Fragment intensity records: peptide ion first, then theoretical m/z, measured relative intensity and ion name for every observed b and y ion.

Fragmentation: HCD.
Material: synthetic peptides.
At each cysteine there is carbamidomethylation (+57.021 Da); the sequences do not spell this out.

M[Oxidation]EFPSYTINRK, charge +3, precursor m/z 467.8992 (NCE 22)
265.6741 (2) y4(2+)
277.0853 (12) b2
316.1979 (8) y5(2+)
397.7296 (4) y6(2+)
417.2568 (10) y3
424.1537 (12) b3
441.2456 (7) y7(2+)
489.7720 (100) y8(2+)
530.3409 (12) y4
563.3062 (67) y9(2+)
608.2385 (4) b5
627.8275 (16) y10(2+)
631.3886 (13) y5
771.3018 (2) b6
794.4519 (3) y6
872.3495 (2) b7
881.4839 (2) y7
978.5367 (1) y8

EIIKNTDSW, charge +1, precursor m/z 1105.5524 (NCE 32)
205.0972 (5) y1
243.1339 (100) b2
292.1292 (8) y2
356.2180 (32) b3
407.1561 (7) y3
484.3130 (11) b4
598.3559 (44) b5
622.2467 (7) y5
699.4036 (16) b6
750.3417 (97) y6
814.4305 (34) b7
863.4258 (40) y7
901.4625 (13) b8

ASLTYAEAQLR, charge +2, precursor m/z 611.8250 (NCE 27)
159.0764 (7) b2
175.1190 (5) y1
272.1605 (8) b3
288.2030 (6) y2
373.2082 (25) b4
416.2616 (9) y3
425.7245 (5) y7(2+)
476.2484 (6) y8(2+)
487.2987 (26) y4
532.7904 (5) y9(2+)
536.2715 (4) b5
607.3086 (2) b6
616.3413 (41) y5
687.3784 (100) y6
850.4418 (89) y7
951.4894 (64) y8
1064.5735 (6) y9

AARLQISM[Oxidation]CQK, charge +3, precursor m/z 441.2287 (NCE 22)
143.0815 (4) b2
147.1128 (4) y1
270.6663 (42) b5(2+)
275.1714 (2) y2
291.6223 (3) y4(2+)
299.1826 (4) b3
327.2083 (14) b6(2+)
335.1384 (23) y5(2+)
370.7243 (14) b7(2+)
391.6804 (11) y6(2+)
412.2667 (6) b4
444.2420 (2) b8(2+)
512.2517 (2) y8(2+)
524.2573 (2) b9(2+)
540.3253 (85) b5
582.2374 (35) y4
590.3022 (23) y9(2+)
625.8209 (23) y10(2+)
653.4093 (20) b6
669.2695 (100) y5
740.4413 (2) b7
782.3535 (24) y6
887.4767 (2) b8

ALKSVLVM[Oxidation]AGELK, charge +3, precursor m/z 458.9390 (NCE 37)
147.1128 (60) y1
185.1284 (14) b2
260.1969 (94) y2
313.2234 (8) b3
389.2395 (9) y3
446.2609 (56) y4
499.3239 (44) b5
517.2980 (100) y5
612.4079 (84) b6
664.3334 (62) y6
711.4763 (23) b7
763.4019 (13) y7
876.4859 (4) y8
975.5543 (1) y9

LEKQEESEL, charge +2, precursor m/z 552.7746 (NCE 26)
132.1019 (53) y1
243.1339 (100) b2
261.1445 (13) y2
348.1765 (16) y3
371.2289 (4) b3
379.1900 (7) b6(2+)
422.7060 (14) b7(2+)
477.2191 (6) y4
487.2273 (51) b8(2+)
496.2326 (2) y8(2+)
499.2875 (12) b4
606.2617 (3) y5
628.3301 (18) b5
734.3203 (6) y6
757.3727 (42) b6
844.4047 (50) b7
862.4153 (80) y7
973.4473 (72) b8
991.4578 (31) y8

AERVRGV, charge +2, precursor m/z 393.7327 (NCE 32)
118.0863 (29) y1
175.1077 (41) y2
201.0870 (46) b2
293.6928 (100) y5(2+)
306.6824 (54) b5(2+)
331.2088 (44) y3
335.1932 (12) b6(2+)
357.1881 (41) b3
358.2141 (24) y6(2+)
430.2773 (87) y4
456.2565 (16) b4
586.3784 (4) y5
612.3576 (3) b5
715.4210 (3) y6

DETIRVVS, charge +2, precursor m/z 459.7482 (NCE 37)
106.0499 (16) y1
205.1183 (5) y2
245.0768 (38) b2
308.1585 (8) b5(2+)
346.1245 (8) b3
460.2878 (26) y4
573.3719 (36) y5
615.3097 (56) b5
674.4196 (100) y6
714.3781 (17) b6
813.4465 (5) b7

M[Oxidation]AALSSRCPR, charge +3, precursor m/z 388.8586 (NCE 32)
175.1190 (33) y1
219.0798 (8) b2
272.1717 (36) y2
290.1169 (4) b3
294.6554 (3) y4(2+)
338.1714 (23) y5(2+)
381.6874 (91) y6(2+)
432.2024 (27) y3
438.2294 (64) y7(2+)
473.7480 (100) y8(2+)
509.2665 (73) y9(2+)